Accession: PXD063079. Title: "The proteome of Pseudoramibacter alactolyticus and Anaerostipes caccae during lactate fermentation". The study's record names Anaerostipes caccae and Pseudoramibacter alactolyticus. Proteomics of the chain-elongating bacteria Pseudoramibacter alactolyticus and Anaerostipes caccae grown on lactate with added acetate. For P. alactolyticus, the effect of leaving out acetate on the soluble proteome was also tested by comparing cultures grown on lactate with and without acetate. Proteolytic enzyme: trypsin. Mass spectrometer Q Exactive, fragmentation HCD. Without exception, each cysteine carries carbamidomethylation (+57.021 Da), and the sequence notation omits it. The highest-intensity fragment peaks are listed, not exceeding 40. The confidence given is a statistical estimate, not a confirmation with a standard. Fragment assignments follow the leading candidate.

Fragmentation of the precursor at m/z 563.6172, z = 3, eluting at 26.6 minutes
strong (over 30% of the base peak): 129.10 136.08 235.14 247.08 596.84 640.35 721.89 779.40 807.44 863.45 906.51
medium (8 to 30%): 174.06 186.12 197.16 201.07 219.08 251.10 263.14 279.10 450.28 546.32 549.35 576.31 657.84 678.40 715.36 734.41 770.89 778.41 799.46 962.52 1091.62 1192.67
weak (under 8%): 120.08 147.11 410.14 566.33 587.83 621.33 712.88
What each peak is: {"y1 +K": 147.11, "y3 +FR": 450.28, "y4 +V": 549.35, "y5 +E": 678.40, "y6 +E": 807.44, "y7 +V": 906.51, "y9 +GK": 1091.62, "y9++": 546.32, "y10 +T": 1192.67, "y10++": 596.84, "y11++ +S": 640.35, "y12++ +Y": 721.89, "y13++ +D": 779.40, "b2 +MD": 247.08, "b3 +Y": 410.14, "y1-H2O": 129.10, "y10-H2O++": 587.83, "y12-H2O++": 712.88, "y13-NH3++": 770.89, "a2": 219.08, "GK internal": 186.12, "YS internal": 251.10, "DY internal": 279.10, "F immonium": 120.08, "Y immonium": 136.08}
Leading candidate: MDYSTGKVEEVFRK
How sure: 99%
Alternative assignments: none
Backbone bonds with an ion: 11 of 13
Species: Anaerostipes caccae